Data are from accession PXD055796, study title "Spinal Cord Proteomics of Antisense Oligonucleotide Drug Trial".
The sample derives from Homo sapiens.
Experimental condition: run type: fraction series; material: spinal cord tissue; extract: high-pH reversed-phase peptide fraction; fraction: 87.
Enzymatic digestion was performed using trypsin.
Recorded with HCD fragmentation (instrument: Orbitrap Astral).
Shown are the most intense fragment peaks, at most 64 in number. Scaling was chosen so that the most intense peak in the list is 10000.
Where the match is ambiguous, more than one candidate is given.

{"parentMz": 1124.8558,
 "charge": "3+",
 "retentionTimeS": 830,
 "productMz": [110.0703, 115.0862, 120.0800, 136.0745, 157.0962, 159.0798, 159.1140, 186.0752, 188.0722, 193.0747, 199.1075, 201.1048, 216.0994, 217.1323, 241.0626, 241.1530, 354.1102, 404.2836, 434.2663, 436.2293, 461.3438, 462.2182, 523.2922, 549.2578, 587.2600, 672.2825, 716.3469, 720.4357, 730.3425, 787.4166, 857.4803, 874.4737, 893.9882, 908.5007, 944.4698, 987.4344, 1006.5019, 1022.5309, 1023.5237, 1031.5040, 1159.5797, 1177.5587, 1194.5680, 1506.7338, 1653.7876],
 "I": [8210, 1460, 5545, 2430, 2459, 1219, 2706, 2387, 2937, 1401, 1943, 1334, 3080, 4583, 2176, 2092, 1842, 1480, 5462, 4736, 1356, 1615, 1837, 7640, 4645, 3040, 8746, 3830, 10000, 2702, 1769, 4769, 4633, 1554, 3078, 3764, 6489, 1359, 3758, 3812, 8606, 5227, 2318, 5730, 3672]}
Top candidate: (tmtpro)-VDYDFSYHQMEFPC(cam)NINVFITSEGR 0.90
PTMs: a TMTpro tag on the N-terminus and carbamidomethylation on C14 | Formula: C145[13C]7H219N35[15N]2O46S2 | Theoretical neutral mass: 3371.5552 Da | Mass error: -2.9 ppm | Share of listed intensity explained: 36% | Bond coverage: 10 of 24 | From protein: Mini-chromosome maintenance complex-binding protein (MCMBP, Q9BTE3) | Location: 488-512 | Protein's organism: Homo sapiens | Measured neutral mass: 3371.546 Da | Order not fixed by the main ion series: D2-F5, H8-Q9, M10-E11, P13-I16, V18-I20, T21-R25
Marked peaks: [(549.2578, "y5"), (908.5007, "y8"), (1022.5309, "y9"), (1506.7338, "y13"), (1653.7876, "y14"), (404.2836, "b1"), (944.4698, "b5"), (1031.5040, "b6"), (1194.5680, "b7"), (730.3425, "b9(2+)"), (216.0994, "y4-NH3(2+)"), (110.0703, "H immonium"), (120.0800, "F immonium"), (136.0745, "Y immonium")]